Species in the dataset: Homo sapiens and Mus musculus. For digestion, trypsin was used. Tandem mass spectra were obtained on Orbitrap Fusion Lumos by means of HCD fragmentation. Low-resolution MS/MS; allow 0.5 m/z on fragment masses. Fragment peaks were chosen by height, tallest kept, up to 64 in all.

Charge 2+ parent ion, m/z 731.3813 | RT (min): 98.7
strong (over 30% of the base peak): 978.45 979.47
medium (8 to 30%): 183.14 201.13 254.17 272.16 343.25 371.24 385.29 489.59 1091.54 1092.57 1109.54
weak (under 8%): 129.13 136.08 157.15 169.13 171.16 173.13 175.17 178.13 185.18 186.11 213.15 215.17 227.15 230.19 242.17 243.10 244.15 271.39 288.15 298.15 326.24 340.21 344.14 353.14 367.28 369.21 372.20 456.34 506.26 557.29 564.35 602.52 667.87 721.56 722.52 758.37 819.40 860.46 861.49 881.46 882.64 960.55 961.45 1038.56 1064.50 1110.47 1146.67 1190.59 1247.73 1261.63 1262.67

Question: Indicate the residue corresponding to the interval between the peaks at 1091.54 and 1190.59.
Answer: The difference is 99.05, which corresponds to valine (V), residue mass 99.07.

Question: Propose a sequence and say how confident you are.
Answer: VTAVIPC[+125.0477]FPYAR (confidence 90%); else VTAVIPC[+125.0477]FYPAR (confidence 5%)
The peaks leave doubt about the order of one residue pair.

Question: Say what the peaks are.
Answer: 175.17 -> y(1), 506.26 -> y(4), 881.46 -> y(6), 978.45 -> y(7), 489.59 -> y(7)^2, 1091.54 -> y(8), 1190.59 -> y(9), 1261.63 -> y(10), 201.13 -> b(2), 272.16 -> b(3), 371.24 -> b(4), 157.15 -> y(1)-H2O, 961.45 -> y(7)-NH3, 183.14 -> b(2)-H2O, 254.17 -> b(3)-H2O, 353.14 -> b(4)-H2O, 173.13 -> a(2), 343.25 -> a(4), 456.34 -> a(5), 136.08 -> immonium Y, 372.20 -> b(4) isotope, 979.47 -> y(7) isotope, 1092.57 -> y(8) isotope, 1262.67 -> y(10) isotope

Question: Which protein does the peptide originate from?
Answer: Ribose-phosphate pyrophosphokinase 1 (PRPS1, P60891, Homo sapiens), residues 85 to 96 (shared; other genes: 6).

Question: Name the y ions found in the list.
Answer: y1, y4, y6, y7, y8, y9 and y10.